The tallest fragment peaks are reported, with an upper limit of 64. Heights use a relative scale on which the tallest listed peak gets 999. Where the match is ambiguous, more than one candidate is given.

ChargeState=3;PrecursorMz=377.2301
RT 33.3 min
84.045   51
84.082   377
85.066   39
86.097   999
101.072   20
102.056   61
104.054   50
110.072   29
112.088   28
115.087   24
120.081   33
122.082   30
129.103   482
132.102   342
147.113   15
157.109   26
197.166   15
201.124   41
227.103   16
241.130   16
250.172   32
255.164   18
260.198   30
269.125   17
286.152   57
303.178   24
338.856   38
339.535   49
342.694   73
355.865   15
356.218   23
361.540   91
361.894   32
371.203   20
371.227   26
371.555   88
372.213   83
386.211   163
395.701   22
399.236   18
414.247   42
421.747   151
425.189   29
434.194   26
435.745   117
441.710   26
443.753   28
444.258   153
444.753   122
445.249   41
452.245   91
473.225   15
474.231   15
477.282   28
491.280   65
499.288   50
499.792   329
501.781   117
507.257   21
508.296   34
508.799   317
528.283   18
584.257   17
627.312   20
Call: RELERSVKL - firm
Modifications: none
Theoretical neutral mass: 1128.6615 Da
Precursor error: +6.2 ppm
Intensity explained: 52%
From protein: Atrophin-1 (ATN1, P54259)
Taxon: Homo sapiens
Measured neutral mass: 1128.668 Da
Fragment matches: 86.097: L/I immonium | 84.082: K-NH3 immonium | 132.102: y1 | 499.792: b8++ | 386.211: b6++ | 435.745: b7++ | 371.555: p-NH3+++ | 342.694: b5++ | 491.280: b8-NH3++ | 102.056: E immonium | 286.152: b2 | 84.045: E-H2O immonium | 260.198: y2 | 112.088: R-NH3 immonium | 371.227: p-H2O+++ | 399.236: b3 | 528.283: b4 | 269.125: b2-NH3

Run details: Source species: Homo sapiens. Sample details: strain: HAP1; material: cultured cells; extract: HLA class I immunopeptides (W6/32 immunoprecipitation). There was no protease digestion in this experiment. Recorded with HCD fragmentation (instrument: Q Exactive HF).